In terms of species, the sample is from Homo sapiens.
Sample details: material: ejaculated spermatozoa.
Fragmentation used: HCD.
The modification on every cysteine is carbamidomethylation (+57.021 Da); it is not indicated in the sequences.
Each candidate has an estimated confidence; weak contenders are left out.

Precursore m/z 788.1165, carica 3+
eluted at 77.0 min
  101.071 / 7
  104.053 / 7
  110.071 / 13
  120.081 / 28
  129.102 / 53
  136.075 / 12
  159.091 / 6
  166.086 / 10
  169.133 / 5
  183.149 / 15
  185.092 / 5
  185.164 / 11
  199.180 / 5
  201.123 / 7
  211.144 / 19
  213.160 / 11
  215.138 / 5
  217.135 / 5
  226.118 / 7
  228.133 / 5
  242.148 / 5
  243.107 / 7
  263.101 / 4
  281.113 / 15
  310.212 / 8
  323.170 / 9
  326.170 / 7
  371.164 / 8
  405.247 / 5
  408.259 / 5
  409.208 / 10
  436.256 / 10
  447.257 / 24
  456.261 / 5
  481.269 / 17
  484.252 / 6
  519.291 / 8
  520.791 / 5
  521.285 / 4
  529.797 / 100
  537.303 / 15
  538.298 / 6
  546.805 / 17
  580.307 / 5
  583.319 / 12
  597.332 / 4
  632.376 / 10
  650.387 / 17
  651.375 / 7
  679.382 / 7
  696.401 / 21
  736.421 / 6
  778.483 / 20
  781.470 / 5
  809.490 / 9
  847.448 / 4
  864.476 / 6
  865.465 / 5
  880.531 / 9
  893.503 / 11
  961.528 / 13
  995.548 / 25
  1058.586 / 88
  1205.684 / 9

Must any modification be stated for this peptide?
Negative.

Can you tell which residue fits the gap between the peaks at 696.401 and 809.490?
The gap is 113.089, which matches leucine or isoleucine (L/I), residue mass 113.084.

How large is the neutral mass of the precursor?
It is 2361.328 Da, since (m/z − 1.00728) × 3 gives that value.

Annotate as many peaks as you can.
166.086 [y1], 281.113 [y2], 409.208 [y3], 736.421 [y6], 864.476 [y7], 961.528 [y8], 481.269 [y8^2+], 1058.586 [y9], 529.797 [y9^2+], 213.160 [b2], 583.319 [b5], 696.401 [b6], 809.490 [b7], 880.531 [b8], 995.548 [b9], 1205.684 [b11], 263.101 [y2-H2O], 847.448 [y7-NH3], 520.791 [y9-H2O^2+], 521.285 [y9-NH3^2+], 679.382 [b6-NH3], 185.164 [a2], 183.149 [PL-CO internal], 211.144 [PL internal], 215.138 [LT internal], 226.118 [PQ internal], 242.148 [QL internal], 243.107 [NQ internal], 310.212 [PLV internal], 323.170 [PPQ internal], 326.170 [DPL internal], 371.164 [NQQ internal], 436.256 [PPQL internal], 484.252 [NQQL internal], 537.303 [PPQLT internal], 632.376 [PLVPPQ internal], 650.387 [PPQLTI internal], 101.071 [Q immonium], 120.081 [F immonium]

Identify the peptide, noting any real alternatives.
LVNQQLLADPLVPPQLTIKDF
Match confidence: almost certain, 99%

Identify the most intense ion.
Assignment for m/z 529.797: y9^2+, i.e. the last 9 residues (PPQLTIKDF), charge 2+.

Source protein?
NADH-ubiquinone oxidoreductase 75 kDa subunit, mitochondrial (NDUFS1, P28331), residues 674 to 694.

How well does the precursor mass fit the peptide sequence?
Compared with the calculated m/z (788.1175), the error amounts to -1.3 ppm.

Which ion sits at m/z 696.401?
The ion b6 accounts for m/z 696.401: the first 6 residues (LVNQQL), charge 1+.